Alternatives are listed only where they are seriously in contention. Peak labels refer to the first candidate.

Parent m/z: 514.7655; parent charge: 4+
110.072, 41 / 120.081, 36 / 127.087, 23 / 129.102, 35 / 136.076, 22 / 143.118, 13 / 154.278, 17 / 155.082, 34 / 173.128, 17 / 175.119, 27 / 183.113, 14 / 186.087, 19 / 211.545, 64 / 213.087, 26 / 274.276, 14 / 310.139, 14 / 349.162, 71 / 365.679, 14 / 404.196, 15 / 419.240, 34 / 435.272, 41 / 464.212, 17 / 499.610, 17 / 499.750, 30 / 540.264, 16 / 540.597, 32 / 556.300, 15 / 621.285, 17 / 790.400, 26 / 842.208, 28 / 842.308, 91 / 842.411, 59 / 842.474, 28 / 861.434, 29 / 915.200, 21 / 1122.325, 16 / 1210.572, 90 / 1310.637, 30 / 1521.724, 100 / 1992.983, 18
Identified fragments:
175.119 → y1 +R
419.240 → y3 +PF
556.300 → y4 +H
790.400 → y6 +AY
861.434 → y7 +A
499.750 → y8++ +H
1210.572 → y10 +PD
404.196 → y10+++
1521.724 → y13 +PDV
540.264 → y14+++ +P
143.118 → a2
310.139 → int(PPD)
464.212 → int(PGPPD)
621.285 → int(PPDVPD)
110.072 → immonium H
120.081 → immonium F
136.076 → immonium Y
Candidates, best first:
1. LGLPGPPDVPDHAAYHPFR (confidence 99%)
Mods: none | Calculated mass: 2055.0326 Da | Precursor error: +0.1 ppm | Matched intensity: 43% | Bonds covered: 9 of 18 | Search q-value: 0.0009 | Species: Homo sapiens | Order not shown by the fragments: L1-G5, P7-V9, P10-D11, A14-Y15, P17-F18

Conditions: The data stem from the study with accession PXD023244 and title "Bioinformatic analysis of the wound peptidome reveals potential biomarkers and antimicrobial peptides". Source species: Homo sapiens. Protease digestion: not performed.